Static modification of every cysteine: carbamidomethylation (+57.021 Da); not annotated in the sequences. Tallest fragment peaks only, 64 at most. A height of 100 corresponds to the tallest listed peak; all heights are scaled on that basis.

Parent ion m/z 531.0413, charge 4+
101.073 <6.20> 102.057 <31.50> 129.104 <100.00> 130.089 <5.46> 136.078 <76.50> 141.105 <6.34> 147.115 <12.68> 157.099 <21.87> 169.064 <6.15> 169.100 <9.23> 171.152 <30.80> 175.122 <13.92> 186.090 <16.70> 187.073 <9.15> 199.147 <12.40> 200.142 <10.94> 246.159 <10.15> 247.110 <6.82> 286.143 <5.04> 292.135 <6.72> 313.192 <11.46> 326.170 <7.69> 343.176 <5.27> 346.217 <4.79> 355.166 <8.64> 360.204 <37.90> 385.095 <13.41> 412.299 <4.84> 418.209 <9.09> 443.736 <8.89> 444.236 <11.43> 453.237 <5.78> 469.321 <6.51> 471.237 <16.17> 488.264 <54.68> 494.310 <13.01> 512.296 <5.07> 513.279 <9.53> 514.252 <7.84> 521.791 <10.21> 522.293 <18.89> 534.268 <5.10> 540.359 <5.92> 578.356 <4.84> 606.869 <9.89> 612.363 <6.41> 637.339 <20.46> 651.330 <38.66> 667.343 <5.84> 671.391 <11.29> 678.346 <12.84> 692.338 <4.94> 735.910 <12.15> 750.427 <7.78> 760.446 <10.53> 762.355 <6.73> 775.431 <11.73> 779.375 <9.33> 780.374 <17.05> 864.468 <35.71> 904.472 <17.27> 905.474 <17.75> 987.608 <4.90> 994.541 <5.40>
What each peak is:
175.122: y1 +R
246.159: y2 +A
360.204: y3 +N
488.264: y4 +Q
651.330: y5 +Y
326.170: y5^2+
780.374: y6 +E
412.299: b4
469.321: b5 +G
540.359: b6 +A
760.446: b8 +GY
987.608: b10 +KV
494.310: b10^2+
578.356: b12^2+ +PA
606.869: b13^2+ +G
671.391: b14^2+ +E
735.910: b15^2+ +E
343.176: y3-NH3
471.237: y4-NH3
186.090: int(GAG)
292.135: int(AGY)
313.192: int(LAGA)
355.166: int(PAGE)
101.073: immonium Q
102.057: immonium E
136.078: immonium Y
Possible identities: {"KVLAGAGYKVPAGEEYQNAR": "99%"}
Modifications: none
Elemental formula: C94H149N27O29
Share of listed intensity explained: 47%
Bonds covered: 13 of 19
From protein: Glutathione biosynthesis bifunctional protein GshAB (gshAB, A0AAW9KDN7)
Residues: 495-514
Protein's organism: Carnobacterium maltaromaticum
Neutral mass: 2120.136 Da
Residues whose order the peaks leave open: K1-A4, G7-Y8, K9-V10, P11-A12

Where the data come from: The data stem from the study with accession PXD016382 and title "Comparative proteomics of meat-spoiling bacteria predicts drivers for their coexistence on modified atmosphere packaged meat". The sample: material: bacterial cells; medium: meat simulation medium; time: exponential growth phase. Protein digestion was performed with trypsin. Mass spectrometer Q Exactive HF-X, fragmentation HCD.